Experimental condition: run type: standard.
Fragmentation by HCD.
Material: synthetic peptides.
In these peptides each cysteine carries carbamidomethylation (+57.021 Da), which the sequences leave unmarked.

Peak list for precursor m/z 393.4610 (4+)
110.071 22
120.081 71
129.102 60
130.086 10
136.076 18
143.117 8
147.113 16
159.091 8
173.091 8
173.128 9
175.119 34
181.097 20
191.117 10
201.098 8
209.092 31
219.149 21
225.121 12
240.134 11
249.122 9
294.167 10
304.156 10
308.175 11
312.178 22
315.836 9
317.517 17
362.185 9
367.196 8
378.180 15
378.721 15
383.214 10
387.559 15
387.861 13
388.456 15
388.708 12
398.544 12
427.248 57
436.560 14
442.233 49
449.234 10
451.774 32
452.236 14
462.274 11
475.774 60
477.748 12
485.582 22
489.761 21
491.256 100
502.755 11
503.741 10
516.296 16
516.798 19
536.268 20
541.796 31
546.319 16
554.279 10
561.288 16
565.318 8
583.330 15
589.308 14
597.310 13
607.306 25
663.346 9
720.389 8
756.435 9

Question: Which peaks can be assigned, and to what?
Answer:
- 175.119: y1
- 312.178: y2
- 449.234: y3
- 225.121: y3^2
- 536.268: y4
- 607.306: y5
- 304.156: y5^2
- 720.389: y6
- 442.233: y7^2
- 477.748: y8^2
- 541.796: y9^2
- 491.256: y12^3
- 294.167: y2-H2O
- 597.310: y10-NH3^2
- 219.149: a2
- 110.071: Imm-H
- 120.081: Imm-F
- 136.076: Imm-Y

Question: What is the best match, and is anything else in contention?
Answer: VFNQKAYLASHHR
Chance of being right: 0.99

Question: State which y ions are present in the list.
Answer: y1, y2, y3, y4, y5, y6, y7, y8, y9 and y12.

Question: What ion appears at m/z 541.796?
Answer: The ion at m/z 541.796 is y9^2, corresponding to the last 9 residues (KAYLASHHR), charge 2+.

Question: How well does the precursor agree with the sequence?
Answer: By calculation the m/z is 393.4614, which means an error of -1.0 ppm.